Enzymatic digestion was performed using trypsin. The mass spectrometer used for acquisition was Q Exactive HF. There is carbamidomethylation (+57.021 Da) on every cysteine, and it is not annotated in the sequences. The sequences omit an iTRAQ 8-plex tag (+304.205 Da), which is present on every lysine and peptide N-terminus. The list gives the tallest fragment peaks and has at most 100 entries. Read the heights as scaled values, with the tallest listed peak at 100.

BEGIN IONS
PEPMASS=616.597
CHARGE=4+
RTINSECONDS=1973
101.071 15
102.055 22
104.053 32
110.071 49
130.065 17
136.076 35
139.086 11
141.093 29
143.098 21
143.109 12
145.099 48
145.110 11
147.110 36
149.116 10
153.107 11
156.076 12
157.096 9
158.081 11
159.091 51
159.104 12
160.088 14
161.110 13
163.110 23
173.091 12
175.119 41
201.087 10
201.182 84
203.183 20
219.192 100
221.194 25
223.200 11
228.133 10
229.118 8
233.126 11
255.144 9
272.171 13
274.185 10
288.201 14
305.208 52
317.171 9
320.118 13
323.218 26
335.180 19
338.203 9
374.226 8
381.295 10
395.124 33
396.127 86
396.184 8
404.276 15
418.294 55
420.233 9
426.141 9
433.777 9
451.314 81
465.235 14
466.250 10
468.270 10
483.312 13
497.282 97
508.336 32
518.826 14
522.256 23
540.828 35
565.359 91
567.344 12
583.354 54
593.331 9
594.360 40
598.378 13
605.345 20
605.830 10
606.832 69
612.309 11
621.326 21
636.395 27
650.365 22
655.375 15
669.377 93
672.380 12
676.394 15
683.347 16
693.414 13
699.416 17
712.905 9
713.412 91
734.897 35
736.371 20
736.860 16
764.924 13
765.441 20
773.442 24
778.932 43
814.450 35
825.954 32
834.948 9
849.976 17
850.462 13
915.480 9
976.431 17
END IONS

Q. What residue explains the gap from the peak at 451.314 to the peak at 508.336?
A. gap=57.022; residue=glycine (G); residue mass=57.021

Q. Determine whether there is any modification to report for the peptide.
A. Nope.

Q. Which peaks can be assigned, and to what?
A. 451.314 -> y(1), 508.336 -> y(2), 565.359 -> y(3), 636.395 -> y(4), 765.441 -> y(5), 418.294 -> b(1), 518.826 -> b(4)^2+, 583.354 -> b(5)^2+, 713.412 -> b(7)^2+, 778.932 -> b(8)^2+, 814.450 -> b(9)^2+, 849.976 -> b(10)^2+, 102.055 -> imm E, 104.053 -> imm M, 136.076 -> imm Y

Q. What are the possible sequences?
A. IGKEEPYMAAEAGGK (0.99)

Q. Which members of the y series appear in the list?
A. y1, y2, y3, y4 and y5.

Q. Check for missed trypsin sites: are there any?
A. It contains 1, located after K3.